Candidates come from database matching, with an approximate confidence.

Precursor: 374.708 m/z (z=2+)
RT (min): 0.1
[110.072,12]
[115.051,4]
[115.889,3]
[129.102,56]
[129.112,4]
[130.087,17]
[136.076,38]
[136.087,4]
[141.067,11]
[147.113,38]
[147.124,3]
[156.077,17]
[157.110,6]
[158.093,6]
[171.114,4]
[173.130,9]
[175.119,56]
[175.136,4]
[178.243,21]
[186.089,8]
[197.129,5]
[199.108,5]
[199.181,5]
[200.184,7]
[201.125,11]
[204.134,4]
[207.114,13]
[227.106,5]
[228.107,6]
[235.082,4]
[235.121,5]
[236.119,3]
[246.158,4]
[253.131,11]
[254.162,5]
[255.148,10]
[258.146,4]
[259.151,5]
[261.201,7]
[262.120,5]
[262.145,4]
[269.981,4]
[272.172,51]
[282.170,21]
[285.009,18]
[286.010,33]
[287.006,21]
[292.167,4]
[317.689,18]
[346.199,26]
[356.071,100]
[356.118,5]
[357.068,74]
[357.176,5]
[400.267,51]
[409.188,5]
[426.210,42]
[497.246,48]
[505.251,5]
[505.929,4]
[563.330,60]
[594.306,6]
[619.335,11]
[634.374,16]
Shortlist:
1. GGAYKPR	very high
Modifications: none
Backbone bonds with an ion: 6 of 6
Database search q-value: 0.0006
Fragment matches:
[110.072,12] ?
[115.051,4] b2
[115.889,3] ?
[129.102,56] ?
[129.112,4] ?
[130.087,17] ?
[136.076,38] imm(Y)
[136.087,4] ?
[141.067,11] ?
[147.113,38] ?
[147.124,3] ?
[156.077,17] ?
[157.110,6] y1-H2O
[158.093,6] a3
[171.114,4] ?
[173.130,9] ?
[175.119,56] y1
[175.136,4] ?
[178.243,21] ?
[186.089,8] b3
[197.129,5] ?
[199.108,5] ?
[199.181,5] ?
[200.184,7] ?
[201.125,11] ?
[204.134,4] ?
[207.114,13] ?
[227.106,5] ?
[228.107,6] ?
[235.082,4] ?
[235.121,5] ?
[236.119,3] ?
[246.158,4] ?
[253.131,11] ?
[254.162,5] y2-H2O
[255.148,10] y2-NH3
[258.146,4] ?
[259.151,5] ?
[261.201,7] ?
[262.120,5] ?
[262.145,4] ?
[269.981,4] ?
[272.172,51] y2
[282.170,21] y4++
[285.009,18] ?
[286.010,33] ?
[287.006,21] ?
[292.167,4] ?
[317.689,18] y5++
[346.199,26] y6++
[356.071,100] ?
[356.118,5] ?
[357.068,74] ?
[357.176,5] ?
[400.267,51] y3
[409.188,5] ?
[426.210,42] ?
[497.246,48] ?
[505.251,5] ?
[505.929,4] ?
[563.330,60] y4
[594.306,6] ?
[619.335,11] ?
[634.374,16] y5

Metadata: The sample under study is from Moorella thermoacetica ATCC 39073. Sample conditions: strain: ATCC 39073. Proteolytic enzyme: trypsin. Fragmentation: HCD; instrument: Orbitrap Fusion Lumos.